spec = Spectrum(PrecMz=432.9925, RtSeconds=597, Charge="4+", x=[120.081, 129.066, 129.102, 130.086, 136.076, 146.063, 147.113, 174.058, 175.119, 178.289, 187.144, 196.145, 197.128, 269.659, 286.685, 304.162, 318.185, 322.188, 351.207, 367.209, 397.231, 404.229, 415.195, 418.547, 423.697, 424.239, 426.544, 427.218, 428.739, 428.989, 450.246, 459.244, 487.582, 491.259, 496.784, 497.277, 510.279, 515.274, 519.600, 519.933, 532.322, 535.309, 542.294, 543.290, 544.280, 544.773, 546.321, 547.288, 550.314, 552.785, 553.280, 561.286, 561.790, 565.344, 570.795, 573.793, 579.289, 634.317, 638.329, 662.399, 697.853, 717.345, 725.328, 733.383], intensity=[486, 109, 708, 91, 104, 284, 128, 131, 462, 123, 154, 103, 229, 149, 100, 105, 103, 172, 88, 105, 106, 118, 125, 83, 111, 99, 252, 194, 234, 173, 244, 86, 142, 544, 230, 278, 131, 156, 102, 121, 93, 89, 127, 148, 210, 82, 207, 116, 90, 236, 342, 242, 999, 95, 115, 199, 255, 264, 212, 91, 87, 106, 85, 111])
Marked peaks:
175.119	y1
404.229	y3
491.259	y4
638.329	y5
535.309	b4
496.784	b8^2
546.321	b9^2
428.739	p-NH3^4
120.081	Imm-F
428.989	p-NH3^4 M+1
Matches:
1) RLQHKVTEVFSQTR 90%
PTMs: none | Molecular formula: C75H125N25O22 | Monoisotopic mass: 1727.9431 Da | Precursor error: -1.3 ppm | Share of listed intensity explained: 23% | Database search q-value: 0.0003 | Source protein: Piwi-like protein 1 (Piwil1, Q9JMB7) | Location: 174-187 | Protein's organism: Mus musculus | Measured neutral mass: 1727.941 Da | Order taken from the database: R1-H4, K5-E8, Q12-T13

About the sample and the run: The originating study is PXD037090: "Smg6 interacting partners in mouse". The origin of the sample is Mus musculus. Recorded for this sample: material: chromatoid body from testis; genotype: control (Smg6 floxed, Ngn3-Cre negative); extract: DDX4 immunoprecipitation (chromatoid body isolation). Digest: trypsin. The mass spectrometer used was LTQ Orbitrap Elite, with HCD as the fragmentation method.